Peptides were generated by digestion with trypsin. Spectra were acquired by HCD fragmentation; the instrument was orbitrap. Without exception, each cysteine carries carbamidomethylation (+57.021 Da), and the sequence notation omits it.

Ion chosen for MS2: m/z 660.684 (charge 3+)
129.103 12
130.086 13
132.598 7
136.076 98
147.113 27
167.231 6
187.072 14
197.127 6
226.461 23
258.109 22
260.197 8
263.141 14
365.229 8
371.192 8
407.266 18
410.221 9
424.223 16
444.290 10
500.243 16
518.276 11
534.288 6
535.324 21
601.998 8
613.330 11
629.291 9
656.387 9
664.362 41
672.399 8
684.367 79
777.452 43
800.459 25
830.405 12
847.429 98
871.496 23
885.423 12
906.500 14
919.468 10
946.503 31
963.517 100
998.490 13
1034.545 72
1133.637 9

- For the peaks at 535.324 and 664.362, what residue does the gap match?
  Taking the difference yields 129.038, in agreement with glutamate (E), residue mass 129.043.

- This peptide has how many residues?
  18 residues long.

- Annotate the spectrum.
  963.52 = y8, 136.08 = imm Y, 847.43 = b8, 684.37 = b7, 1034.55 = y9, 777.45 = y6, 664.36 = y5, 946.50 = b9, 147.11 = y1, 258.11 = internal-EQ, 535.32 = y4, 407.27 = y3, 424.22 = b8^2, 500.24 = b5, 263.14 = internal-YV, 906.50 = y7, 187.07 = internal-GE, 130.09 = y1-17, 129.10 = y1-18, 830.41 = b8-17, 613.33 = b6, 1133.64 = y10, 260.20 = y2, 371.19 = internal-IEQ

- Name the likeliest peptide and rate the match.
  DKGQALAYVAGEIEQFIK (prob. 0.99)

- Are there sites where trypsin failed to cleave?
  1, namely after K2.